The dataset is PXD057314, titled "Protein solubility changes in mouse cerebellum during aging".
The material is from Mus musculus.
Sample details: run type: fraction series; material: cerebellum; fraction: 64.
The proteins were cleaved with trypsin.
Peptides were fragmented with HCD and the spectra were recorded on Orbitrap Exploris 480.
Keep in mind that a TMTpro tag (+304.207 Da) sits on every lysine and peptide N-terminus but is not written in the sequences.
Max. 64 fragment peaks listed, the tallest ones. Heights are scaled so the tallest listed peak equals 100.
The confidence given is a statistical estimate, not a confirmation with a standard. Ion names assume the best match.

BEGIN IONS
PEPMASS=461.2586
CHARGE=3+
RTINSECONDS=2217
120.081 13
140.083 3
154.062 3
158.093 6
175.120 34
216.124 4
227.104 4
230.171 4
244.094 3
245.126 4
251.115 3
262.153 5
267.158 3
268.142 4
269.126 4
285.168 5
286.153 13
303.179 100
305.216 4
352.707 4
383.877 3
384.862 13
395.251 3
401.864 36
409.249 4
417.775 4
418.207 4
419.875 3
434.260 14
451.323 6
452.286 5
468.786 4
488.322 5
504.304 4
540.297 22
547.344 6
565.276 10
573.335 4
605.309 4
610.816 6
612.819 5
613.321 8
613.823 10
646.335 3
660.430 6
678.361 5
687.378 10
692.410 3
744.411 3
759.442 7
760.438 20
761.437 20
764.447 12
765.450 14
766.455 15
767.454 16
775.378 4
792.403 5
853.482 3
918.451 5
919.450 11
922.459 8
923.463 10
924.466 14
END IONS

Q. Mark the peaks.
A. 120.081: imm(F), 158.093: y(1)-NH3, 175.120: y(1), 244.094: int. DQ, 285.168: y(2)-H2O, 286.153: y(2)-NH3, 303.179: y(2), 305.216: tag ion, 352.707: b(3)(2+), 409.249: b(4)(2+), 418.207: y(3), 434.260: b(1), 540.297: b(6)(2+), 565.276: y(4), 573.335: b(2)-NH3, 678.361: y(5), 687.378: b(3)-NH3, 775.378: y(6)-NH3, 792.403: y(6)

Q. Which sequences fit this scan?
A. ERNIFDQR
Probability correct: 0.99

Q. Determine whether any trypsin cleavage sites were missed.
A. 1 found, after R2.

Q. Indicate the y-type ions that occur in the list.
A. y1, y2, y3, y4, y5 and y6.

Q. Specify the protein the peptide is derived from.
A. Glutathione synthetase (Gss, P51855), residues 214 to 221; it is shared, with other genes numbering 1.

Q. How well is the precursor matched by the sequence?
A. Calculated m/z 461.2551 implies an error of +7.6 ppm.